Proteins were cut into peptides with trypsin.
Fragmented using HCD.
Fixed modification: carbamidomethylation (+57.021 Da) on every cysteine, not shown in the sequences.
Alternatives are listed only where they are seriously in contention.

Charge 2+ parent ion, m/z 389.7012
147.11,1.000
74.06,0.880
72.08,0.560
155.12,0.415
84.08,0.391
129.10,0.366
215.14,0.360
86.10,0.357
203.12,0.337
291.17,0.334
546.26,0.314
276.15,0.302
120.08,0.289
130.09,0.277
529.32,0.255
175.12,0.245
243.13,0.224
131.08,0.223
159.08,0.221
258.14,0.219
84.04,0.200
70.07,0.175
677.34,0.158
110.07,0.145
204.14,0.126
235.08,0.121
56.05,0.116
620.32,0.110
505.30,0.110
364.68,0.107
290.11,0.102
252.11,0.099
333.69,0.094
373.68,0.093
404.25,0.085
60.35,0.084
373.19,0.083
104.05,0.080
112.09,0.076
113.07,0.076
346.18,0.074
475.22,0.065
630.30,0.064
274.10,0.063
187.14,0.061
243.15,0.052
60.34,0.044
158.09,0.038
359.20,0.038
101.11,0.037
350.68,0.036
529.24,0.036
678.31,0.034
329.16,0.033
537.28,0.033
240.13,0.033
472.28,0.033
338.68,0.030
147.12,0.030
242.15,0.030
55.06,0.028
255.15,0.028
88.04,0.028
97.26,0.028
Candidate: TGDTISGK
Certainty: 99%
Monoisotopic mass: 777.3868 Da
Matched intensity: 47%
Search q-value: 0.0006
Peak assignments: a1 (74.06) | Imm-K-NH3 (84.08) | Imm-L/I (86.10) | Imm-D (88.04) | Imm-K (101.11) | y1-H2O (129.10) | y1-NH3 (130.09) | a2 (131.08) | y1 (147.11) | b2 (159.08) | y2 (204.14) | internal ISG-H2O (240.13) | internal ISG (258.14) | b3 (274.10) | y3 (291.17) | y4 (404.25) | y5 (505.30) | y6 (620.32) | y7 (677.34)